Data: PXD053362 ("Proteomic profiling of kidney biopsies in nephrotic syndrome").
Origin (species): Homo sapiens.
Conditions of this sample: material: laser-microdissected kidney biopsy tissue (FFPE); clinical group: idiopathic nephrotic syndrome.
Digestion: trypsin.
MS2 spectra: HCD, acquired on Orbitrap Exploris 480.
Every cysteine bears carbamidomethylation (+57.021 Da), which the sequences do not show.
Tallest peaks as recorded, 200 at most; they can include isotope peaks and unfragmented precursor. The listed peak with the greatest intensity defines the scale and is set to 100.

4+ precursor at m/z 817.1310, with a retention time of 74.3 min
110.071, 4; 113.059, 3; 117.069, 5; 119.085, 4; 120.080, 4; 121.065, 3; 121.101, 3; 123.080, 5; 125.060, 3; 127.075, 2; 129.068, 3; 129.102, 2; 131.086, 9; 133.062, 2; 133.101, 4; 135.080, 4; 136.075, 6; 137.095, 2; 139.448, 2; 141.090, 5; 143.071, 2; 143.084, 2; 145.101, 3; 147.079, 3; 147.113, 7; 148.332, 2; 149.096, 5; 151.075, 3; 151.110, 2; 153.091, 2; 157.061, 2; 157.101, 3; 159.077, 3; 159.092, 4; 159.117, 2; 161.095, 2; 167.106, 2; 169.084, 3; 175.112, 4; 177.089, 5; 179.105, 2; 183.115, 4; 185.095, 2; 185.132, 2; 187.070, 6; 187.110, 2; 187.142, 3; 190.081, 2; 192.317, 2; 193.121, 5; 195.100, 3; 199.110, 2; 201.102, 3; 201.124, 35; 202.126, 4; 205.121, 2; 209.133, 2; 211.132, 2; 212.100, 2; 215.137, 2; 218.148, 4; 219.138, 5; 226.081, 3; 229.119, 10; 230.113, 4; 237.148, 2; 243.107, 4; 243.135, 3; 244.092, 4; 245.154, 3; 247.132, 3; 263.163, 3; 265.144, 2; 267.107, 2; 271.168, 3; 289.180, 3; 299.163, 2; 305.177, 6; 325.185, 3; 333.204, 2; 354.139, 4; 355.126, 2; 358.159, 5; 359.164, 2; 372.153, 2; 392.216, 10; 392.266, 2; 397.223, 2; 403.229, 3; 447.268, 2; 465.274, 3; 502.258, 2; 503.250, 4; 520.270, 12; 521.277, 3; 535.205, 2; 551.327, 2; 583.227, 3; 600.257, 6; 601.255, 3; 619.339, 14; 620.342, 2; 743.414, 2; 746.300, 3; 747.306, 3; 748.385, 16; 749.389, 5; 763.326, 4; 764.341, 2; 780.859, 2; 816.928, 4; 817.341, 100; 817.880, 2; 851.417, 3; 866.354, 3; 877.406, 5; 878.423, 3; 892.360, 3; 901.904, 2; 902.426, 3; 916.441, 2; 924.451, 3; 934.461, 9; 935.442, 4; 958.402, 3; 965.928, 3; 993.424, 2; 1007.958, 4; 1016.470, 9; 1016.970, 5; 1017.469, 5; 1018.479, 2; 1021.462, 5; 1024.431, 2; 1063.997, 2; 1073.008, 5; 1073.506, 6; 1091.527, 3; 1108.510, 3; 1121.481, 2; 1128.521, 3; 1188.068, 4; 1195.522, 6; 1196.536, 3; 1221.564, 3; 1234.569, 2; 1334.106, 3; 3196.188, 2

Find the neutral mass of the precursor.
Result 3264.495 Da; calc: (m/z − 1.00728) × 4.

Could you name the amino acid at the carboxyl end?
Lysine [K].

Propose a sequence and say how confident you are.
DIENQYETQITQIEHEVSSSGQ[+0.9840]EVQSSAK
Certainty: fairly high, 90%
Lower-ranked matches: none

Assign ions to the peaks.
110.071 Imm-H, 129.102 y1-H2O, 136.075 Imm-Y, 147.113 y1, 153.091 y3^2+, 159.077 int SA, 187.070 int GQ[+0.9840], 187.142 int IT-CO, 201.124 a2, 202.126 a2 13C, 212.100 int TQ-H2O, 215.137 int IT, 218.148 y2, 226.081 int EN-H2O, 229.119 b2, 230.113 int TQ, 243.107 int NQ, 244.092 int EN, 267.107 int EH, 305.177 y3, 354.139 int ENQ-H2O, 358.159 b3, 359.164 b3 13C, 372.153 int ENQ, 392.216 y4, 502.258 y5-H2O, 503.250 y5-NH3, 520.270 y5, 521.277 y5 13C, 583.227 b5-NH3, 600.257 b5, 619.339 y6, 620.342 y6 13C, 746.300 b6-NH3, 747.306 b6-NH3 13C, 748.385 y7, 749.389 y7 13C, 763.326 b6, 780.859 y15^2+, 877.406 y8, 892.360 b7, 901.904 y17^2+, 916.441 y9-H2O, 934.461 y9, 993.424 b8, 1007.958 y19-NH3^2+, 1016.470 y19^2+, 1016.970 y19^2+ 13C, 1017.469 y19^2+ 13C2, 1021.462 y10, 1063.997 y20-H2O^2+, 1073.008 y20^2+, 1073.506 y20^2+ 13C, 1108.510 y11, 1121.481 b9, 1128.521 y21-NH3^2+, 1195.522 y12, 1234.569 b10